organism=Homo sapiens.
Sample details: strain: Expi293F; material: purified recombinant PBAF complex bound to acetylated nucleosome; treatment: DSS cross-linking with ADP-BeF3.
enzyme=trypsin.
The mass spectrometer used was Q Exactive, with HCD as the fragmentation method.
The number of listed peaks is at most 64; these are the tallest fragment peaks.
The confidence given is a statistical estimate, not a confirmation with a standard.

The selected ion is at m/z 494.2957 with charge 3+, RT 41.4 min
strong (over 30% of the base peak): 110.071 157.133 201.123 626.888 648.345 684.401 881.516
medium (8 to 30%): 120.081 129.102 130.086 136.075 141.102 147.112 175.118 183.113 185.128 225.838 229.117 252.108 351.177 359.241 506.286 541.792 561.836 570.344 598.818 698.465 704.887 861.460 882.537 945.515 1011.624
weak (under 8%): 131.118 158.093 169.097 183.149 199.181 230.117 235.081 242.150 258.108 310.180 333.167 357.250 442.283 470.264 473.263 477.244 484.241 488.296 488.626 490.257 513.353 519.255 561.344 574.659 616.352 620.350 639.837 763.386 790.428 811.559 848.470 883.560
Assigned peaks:
* 147.112 = y1 +K
* 357.250 = y3 +PI
* 513.353 = y4 +R
* 698.465 = y5 +K(+57.02)
* 811.559 = y6 +L
* 1011.624 = y8 +EA
* 570.344 = y9++ +Q
* 626.888 = y10++ +I
* 684.401 = y11++ +D
* 229.117 = b2 +LD
* 470.264 = b4 +IQ
* 129.102 = y1-H2O
* 130.086 = y1-NH3
* 561.344 = y9-H2O++
* 561.836 = y9-NH3++
* 201.123 = a2
* 488.296 = parent-H2O+++
* 488.626 = parent-NH3+++
Peptide candidates:
1. LDIQEALK(+57.02)RPIK [90%]
Modified residues: carbamidomethylation on K8
Formula: C66H117N19O19
Monoisotopic mass: 1479.8773 Da
Precursor mass error: -8.1 ppm
Share of listed intensity explained: 35%
Backbone bonds with an ion: 9 of 11
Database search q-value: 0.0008
Protein: SWI/SNF-related matrix-associated actin-dependent regulator of chromatin subfamily D member 1 (SMARCD1, Q96GM5)
Taxon: Homo sapiens
Measured neutral mass: 1479.865 Da
Residues the ladder does not order: E5-A6, P10-I11